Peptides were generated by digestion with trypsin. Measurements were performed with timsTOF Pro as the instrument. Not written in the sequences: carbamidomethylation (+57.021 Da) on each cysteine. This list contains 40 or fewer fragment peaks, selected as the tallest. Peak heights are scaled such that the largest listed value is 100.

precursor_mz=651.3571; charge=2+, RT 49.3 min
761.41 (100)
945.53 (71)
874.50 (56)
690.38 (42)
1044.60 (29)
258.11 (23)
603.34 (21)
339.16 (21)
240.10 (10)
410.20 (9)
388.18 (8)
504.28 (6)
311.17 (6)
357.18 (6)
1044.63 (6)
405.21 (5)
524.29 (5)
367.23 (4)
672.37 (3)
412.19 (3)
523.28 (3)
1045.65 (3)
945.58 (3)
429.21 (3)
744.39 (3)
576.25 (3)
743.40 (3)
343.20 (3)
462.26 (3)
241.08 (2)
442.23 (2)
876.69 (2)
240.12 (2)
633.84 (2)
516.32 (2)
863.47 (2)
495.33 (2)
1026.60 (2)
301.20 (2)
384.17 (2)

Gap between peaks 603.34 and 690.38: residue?
The residue mass of serine (S) is 87.03, which matches the gap of 87.04.

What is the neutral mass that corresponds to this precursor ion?
The expression (m/z − 1.00728) × 2 evaluates to 1300.700 Da.

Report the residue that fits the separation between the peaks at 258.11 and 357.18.
The gap comes to 99.07. The residue that fits is valine (V), residue mass 99.07.

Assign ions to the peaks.
405.21 y3 +TER, 504.28 y4 +V, 603.34 y5 +V, 690.38 y6 +S, 761.41 y7 +A, 874.50 y8 +L, 945.53 y9 +A, 1044.60 y10 +V, 258.11 b2 +EQ, 357.18 b3 +V, 388.18 y3-17, 672.37 y6-18, 743.40 y7-18, 744.39 y7-17, 1026.60 y10-18, 240.10 b2-18, 241.08 b2-17, 339.16 b3-18, 410.20 b4-18, 523.28 b5-18, 343.20 int(ALAS)

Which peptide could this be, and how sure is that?
* EQVALASVVTER (prob. 0.99)

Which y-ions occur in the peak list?
y3, y4, y5, y6, y7, y8, y9 and y10.

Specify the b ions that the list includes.
b2 and b3.